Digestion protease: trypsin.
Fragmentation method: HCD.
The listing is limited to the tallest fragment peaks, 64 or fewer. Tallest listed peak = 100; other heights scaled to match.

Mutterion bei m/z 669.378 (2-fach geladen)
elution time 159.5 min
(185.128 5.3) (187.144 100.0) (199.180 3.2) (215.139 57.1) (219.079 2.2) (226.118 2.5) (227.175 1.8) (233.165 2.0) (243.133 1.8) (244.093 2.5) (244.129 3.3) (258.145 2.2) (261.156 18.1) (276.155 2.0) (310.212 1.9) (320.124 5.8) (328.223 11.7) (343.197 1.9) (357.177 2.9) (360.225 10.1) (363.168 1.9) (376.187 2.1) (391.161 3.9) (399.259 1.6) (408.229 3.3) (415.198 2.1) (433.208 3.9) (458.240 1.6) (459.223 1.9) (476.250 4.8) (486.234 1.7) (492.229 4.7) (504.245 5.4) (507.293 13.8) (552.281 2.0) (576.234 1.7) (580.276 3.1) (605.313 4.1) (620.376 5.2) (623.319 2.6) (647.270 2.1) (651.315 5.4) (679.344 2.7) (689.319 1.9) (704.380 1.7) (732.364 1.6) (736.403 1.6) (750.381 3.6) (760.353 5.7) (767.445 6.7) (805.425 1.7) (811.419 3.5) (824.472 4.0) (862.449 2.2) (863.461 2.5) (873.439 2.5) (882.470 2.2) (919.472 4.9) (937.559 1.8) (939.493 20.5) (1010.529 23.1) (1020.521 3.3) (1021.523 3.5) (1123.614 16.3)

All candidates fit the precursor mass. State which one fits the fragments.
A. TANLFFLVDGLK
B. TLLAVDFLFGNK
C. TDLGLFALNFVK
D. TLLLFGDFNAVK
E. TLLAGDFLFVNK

E, that is, TLLAGDFLFVNK.

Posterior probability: 0.99
Labelled peaks:
ion	m/z
y2 +NK	261.156
y3 +V	360.225
y4 +F	507.293
y5 +L	620.376
y6 +F	767.445
y7 +D	882.470
y8 +G	939.493
y9 +A	1010.529
y10 +L	1123.614
b2 +TL	215.139
b3 +L	328.223
b4 +A	399.259
y2-NH3	244.129
y3-NH3	343.197
b3-H2O	310.212
a2	187.144
LA internal	185.128
LL-CO internal	199.180
LL internal	227.175
AGD internal	244.093
GDF internal	320.124
LAGD internal	357.177
DFL internal	376.187
AGDF internal	391.161
FLF internal	408.229
GDFL internal	433.208